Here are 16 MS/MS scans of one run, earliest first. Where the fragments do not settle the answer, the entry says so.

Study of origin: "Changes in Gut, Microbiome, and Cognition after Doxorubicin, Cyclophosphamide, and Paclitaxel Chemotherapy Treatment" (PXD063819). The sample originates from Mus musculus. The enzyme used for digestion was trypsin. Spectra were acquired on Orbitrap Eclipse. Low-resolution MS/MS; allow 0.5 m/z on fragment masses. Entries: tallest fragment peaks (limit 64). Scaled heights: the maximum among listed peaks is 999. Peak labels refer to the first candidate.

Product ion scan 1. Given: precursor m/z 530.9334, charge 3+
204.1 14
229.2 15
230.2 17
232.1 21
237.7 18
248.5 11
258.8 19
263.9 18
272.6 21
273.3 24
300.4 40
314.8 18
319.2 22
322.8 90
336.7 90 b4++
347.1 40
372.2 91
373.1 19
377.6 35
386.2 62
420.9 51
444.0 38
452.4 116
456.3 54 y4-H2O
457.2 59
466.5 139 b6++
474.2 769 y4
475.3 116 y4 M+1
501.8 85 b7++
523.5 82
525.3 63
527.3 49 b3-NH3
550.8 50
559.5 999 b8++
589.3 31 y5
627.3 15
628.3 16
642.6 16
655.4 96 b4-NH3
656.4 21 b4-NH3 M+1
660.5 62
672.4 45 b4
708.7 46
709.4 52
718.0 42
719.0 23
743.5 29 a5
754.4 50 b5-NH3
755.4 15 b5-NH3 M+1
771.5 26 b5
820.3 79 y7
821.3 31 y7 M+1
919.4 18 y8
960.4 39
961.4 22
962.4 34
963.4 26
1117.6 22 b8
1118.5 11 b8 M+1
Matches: {"[+229.1629]-RGTQVC[+57.0215]ADPSDR": "firm, 99%"}

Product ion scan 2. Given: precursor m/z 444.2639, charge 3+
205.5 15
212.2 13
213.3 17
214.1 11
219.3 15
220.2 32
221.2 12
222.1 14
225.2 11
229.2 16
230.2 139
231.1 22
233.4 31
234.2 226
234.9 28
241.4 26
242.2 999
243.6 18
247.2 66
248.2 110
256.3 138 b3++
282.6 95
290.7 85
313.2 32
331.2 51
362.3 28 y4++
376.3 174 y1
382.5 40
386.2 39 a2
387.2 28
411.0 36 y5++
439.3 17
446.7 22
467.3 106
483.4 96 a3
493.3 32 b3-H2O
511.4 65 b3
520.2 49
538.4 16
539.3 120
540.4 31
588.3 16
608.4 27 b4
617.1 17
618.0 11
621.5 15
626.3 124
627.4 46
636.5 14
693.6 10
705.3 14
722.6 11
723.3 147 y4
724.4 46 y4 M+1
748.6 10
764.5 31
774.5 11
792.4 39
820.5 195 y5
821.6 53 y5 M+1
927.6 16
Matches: {"[+229.1629]-SPPPEFAK[+229.1629]": "tentative, 45%"}

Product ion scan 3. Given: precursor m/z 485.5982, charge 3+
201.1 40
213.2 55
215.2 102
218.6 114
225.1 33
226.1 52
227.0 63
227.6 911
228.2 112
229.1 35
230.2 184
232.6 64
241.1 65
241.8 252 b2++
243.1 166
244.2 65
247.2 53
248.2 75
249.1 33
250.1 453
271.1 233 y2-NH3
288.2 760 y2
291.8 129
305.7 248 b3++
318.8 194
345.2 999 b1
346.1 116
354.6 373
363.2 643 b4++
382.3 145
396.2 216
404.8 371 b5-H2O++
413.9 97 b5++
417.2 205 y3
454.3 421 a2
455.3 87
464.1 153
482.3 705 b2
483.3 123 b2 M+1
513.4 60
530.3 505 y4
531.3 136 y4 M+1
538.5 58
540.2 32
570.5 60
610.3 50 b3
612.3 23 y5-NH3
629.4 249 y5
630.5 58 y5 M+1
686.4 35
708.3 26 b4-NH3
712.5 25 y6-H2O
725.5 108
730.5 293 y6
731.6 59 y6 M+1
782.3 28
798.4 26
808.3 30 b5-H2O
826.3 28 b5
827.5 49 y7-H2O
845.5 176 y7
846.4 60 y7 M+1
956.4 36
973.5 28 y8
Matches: {"[+229.1629]-DHQDTVLEIR": "firm, 99%"}

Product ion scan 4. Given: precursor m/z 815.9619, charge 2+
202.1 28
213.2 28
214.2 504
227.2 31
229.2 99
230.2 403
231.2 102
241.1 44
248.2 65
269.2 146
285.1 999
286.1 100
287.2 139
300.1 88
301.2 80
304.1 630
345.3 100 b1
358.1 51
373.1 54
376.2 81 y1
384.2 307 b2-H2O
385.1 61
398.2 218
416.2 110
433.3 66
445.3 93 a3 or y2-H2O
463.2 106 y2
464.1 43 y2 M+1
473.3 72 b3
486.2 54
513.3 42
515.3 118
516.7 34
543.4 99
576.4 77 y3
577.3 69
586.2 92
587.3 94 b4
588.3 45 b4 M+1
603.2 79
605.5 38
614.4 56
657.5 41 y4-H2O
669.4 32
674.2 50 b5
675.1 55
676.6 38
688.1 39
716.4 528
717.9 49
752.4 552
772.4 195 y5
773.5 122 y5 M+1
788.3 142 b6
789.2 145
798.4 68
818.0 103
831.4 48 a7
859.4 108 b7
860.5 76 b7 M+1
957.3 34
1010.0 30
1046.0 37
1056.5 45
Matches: {"[+229.1629]-DGANSNAPVLSK[+229.1629]": "good, 90%"}

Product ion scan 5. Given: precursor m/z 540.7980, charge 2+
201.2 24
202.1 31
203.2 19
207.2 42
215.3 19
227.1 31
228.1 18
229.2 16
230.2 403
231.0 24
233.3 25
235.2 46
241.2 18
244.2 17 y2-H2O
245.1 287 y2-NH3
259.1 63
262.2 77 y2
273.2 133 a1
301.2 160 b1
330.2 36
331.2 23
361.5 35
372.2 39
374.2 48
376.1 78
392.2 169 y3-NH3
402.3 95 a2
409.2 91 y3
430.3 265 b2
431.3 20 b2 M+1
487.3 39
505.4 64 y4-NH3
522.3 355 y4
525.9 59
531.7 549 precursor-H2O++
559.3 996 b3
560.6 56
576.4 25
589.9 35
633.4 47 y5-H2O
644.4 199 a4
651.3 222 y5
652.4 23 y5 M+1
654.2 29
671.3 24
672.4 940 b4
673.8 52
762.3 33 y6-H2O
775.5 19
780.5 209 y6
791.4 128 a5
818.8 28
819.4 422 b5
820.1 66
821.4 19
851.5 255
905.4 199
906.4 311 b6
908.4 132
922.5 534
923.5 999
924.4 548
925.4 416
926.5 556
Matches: {"[+229.1629]-AEEIFSR": "good, 85%", "[+229.1629]-AEELFSR": "speculative, 15%"}
These differ only by I and L, which have the same mass.

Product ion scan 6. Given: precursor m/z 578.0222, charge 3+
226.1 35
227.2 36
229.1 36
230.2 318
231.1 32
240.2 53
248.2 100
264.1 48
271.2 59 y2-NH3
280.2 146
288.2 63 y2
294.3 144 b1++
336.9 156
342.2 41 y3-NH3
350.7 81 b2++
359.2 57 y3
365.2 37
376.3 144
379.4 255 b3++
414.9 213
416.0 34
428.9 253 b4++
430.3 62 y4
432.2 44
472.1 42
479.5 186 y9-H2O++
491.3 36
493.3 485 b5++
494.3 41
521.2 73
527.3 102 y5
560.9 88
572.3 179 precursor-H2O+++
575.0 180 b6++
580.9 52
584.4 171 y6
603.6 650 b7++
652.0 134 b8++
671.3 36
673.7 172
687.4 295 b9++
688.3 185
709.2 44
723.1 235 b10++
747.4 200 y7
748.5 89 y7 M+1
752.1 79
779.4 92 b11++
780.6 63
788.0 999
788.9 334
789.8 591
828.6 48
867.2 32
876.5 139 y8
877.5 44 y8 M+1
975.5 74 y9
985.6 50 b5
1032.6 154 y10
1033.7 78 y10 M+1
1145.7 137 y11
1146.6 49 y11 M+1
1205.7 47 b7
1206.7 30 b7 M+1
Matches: {"[+229.1629]-K[+229.1629]LGVEYGPAAIR": "firm, 99%"}

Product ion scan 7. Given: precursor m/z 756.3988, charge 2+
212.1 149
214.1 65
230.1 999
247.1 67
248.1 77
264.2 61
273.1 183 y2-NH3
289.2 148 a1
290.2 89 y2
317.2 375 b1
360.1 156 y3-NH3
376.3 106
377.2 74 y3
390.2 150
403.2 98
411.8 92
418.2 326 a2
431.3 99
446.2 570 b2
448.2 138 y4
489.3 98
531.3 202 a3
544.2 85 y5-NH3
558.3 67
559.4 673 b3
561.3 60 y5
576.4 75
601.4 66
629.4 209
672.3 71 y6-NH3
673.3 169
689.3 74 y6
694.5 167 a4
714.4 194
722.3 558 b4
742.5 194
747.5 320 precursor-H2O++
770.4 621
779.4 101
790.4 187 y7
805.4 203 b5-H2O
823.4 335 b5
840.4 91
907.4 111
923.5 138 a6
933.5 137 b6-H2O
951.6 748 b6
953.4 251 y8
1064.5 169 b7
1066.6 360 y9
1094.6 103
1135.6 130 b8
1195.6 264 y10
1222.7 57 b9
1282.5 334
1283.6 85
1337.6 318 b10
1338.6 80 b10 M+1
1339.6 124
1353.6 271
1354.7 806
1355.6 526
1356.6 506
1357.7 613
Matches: {"[+229.1629]-SELYTQIASDR": "firm, 99%"}

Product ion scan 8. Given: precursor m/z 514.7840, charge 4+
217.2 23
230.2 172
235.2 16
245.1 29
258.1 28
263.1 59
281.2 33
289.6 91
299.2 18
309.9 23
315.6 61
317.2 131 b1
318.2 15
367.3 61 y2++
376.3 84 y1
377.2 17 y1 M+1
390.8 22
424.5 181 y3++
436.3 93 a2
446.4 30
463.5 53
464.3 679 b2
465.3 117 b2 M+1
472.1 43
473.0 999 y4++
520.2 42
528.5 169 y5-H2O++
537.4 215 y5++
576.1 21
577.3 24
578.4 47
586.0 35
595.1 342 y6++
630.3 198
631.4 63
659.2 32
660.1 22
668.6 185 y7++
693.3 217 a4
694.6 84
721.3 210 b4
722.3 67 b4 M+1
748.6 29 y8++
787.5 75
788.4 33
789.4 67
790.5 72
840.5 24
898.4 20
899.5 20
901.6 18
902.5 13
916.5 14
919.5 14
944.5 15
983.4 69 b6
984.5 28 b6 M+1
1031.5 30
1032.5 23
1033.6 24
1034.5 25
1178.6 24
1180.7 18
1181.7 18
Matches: {"[+229.1629]-SFPC[+57.0215]FDEPNK[+229.1629]K[+229.1629]": "firm, 99%"}

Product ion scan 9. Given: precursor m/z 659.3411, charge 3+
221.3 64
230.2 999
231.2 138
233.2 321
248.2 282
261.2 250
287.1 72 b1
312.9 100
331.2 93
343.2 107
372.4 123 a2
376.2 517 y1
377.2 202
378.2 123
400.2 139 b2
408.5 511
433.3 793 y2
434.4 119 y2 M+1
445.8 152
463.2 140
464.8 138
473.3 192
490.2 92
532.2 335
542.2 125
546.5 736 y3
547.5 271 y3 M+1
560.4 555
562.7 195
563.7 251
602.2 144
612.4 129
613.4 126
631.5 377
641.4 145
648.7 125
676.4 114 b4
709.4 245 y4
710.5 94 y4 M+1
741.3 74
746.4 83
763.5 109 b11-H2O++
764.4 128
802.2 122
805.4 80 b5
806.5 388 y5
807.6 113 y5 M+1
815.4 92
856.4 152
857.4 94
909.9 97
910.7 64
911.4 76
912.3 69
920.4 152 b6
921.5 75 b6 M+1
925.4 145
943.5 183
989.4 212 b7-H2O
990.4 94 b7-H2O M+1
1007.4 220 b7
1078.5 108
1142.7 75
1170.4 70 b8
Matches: {"[+229.1629]-GIM[+15.9949]EEDSYPYIGK[+229.1629]": "firm, 99%"}

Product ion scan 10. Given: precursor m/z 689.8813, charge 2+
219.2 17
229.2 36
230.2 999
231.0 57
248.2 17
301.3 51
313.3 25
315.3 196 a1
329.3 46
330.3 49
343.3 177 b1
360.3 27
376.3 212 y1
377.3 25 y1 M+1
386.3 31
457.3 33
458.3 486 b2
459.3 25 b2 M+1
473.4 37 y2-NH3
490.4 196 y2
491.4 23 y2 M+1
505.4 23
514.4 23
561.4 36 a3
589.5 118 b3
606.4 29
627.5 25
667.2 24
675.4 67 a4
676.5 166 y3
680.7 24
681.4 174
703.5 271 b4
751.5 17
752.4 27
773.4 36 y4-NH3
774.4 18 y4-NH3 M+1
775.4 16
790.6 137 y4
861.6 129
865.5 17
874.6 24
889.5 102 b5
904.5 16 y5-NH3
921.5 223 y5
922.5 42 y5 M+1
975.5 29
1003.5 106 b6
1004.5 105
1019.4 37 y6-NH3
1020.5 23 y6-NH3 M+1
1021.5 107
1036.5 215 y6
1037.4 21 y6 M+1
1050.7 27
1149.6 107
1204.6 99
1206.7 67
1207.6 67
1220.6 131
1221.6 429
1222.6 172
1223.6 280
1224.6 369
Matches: {"[+229.1629]-IDMNWNK[+229.1629]": "firm, 99%"}

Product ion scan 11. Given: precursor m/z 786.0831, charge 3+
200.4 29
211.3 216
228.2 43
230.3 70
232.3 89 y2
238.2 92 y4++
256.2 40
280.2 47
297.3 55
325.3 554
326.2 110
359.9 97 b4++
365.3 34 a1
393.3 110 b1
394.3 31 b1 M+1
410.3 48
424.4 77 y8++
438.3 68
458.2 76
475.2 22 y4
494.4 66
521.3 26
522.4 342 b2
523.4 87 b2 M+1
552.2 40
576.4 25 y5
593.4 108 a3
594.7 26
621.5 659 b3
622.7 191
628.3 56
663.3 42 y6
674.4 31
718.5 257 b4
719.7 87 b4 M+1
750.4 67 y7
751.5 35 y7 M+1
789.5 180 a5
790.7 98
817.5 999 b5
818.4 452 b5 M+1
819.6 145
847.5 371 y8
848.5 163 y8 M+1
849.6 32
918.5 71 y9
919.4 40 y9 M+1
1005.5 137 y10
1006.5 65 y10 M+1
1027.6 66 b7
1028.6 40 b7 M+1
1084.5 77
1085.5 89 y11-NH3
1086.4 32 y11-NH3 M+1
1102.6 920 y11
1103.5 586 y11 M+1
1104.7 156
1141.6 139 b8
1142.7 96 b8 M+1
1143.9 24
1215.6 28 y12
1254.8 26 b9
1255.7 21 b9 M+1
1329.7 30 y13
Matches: {"[+229.1629]-YEVPVPLNIPSAPSSTNEGR": "firm, 99%"}

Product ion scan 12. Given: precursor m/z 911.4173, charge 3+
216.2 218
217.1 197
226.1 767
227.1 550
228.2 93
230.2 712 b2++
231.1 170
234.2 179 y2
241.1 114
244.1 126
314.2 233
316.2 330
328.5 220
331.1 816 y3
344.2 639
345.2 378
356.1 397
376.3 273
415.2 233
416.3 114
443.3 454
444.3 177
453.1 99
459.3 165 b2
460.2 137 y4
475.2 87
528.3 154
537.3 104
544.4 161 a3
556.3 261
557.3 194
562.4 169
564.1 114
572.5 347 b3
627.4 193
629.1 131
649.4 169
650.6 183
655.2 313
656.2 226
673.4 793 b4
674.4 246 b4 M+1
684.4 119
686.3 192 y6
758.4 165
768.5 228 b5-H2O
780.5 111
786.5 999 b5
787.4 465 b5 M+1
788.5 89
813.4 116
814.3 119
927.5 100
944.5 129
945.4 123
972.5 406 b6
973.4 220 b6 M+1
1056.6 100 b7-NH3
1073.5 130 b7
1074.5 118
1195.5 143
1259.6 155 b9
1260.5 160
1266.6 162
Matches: {"[+229.1629]-DNLTLWTADSAGEEGGEAPEEPQS": "firm, 99%"}

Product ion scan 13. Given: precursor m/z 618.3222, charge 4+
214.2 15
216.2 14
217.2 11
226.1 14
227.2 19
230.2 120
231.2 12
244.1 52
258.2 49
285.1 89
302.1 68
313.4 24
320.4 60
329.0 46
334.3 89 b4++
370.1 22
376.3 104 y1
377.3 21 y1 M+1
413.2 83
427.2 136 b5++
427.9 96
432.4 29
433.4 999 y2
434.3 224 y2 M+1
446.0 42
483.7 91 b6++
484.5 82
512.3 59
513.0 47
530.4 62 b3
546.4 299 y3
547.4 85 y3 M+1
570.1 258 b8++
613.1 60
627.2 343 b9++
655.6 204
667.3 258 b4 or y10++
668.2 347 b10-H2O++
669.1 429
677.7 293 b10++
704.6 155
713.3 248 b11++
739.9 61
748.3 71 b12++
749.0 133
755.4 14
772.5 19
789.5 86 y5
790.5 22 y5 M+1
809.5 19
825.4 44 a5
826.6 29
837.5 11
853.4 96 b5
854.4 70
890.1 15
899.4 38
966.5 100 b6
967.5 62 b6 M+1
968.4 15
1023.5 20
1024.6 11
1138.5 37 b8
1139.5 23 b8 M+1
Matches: {"[+229.1629]-WGGHWLGDNTAAWDQLGK[+229.1629]": "firm, 99%"}

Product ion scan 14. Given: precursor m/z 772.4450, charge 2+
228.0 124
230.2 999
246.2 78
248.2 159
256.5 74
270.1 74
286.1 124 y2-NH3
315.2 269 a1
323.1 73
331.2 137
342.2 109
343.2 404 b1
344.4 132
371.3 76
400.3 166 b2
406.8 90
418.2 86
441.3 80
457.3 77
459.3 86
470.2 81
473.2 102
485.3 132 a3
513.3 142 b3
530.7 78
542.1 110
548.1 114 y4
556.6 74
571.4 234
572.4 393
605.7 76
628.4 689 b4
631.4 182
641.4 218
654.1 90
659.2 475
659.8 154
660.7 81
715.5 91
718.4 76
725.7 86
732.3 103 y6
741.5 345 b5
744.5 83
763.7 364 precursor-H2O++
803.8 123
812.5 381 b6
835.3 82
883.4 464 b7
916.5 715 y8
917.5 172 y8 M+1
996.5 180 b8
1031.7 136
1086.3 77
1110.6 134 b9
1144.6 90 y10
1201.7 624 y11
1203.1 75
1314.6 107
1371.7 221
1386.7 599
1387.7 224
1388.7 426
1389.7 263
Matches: {"[+229.1629]-IGLDLAALNMQR": "firm, 99%"}

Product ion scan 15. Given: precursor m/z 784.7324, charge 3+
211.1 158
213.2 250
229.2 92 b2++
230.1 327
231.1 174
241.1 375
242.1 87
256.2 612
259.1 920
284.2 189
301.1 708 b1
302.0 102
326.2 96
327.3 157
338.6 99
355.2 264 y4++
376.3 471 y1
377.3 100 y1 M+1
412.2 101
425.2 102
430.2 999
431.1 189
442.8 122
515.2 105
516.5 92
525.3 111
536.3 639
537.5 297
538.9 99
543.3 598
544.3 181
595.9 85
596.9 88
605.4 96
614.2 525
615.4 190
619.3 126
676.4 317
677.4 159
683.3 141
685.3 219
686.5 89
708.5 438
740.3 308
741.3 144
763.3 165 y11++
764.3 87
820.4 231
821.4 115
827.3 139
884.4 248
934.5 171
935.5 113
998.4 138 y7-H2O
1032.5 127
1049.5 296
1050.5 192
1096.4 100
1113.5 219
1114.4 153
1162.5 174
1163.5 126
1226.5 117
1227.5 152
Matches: {"[+229.1629]-ARLSNGDTYEGSYEFGK[+229.1629]": "tentative, 50%"}

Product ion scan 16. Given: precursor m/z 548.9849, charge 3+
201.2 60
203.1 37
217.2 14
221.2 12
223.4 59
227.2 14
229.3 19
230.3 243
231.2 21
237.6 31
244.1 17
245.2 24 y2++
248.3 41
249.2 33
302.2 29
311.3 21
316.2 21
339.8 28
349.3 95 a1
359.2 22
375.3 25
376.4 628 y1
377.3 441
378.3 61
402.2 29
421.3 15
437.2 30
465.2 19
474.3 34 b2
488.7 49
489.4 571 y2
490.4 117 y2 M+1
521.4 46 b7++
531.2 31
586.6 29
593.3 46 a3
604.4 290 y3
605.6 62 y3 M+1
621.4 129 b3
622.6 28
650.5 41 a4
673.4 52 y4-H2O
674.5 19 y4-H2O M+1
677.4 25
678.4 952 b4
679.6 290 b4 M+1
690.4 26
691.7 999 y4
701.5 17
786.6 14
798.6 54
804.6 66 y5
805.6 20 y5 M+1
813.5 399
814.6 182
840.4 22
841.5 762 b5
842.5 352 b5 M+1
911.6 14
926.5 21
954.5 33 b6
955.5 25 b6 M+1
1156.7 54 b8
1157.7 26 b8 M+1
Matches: {"[+229.1629]-FPFGYISDLK[+229.1629]": "firm, 99%"}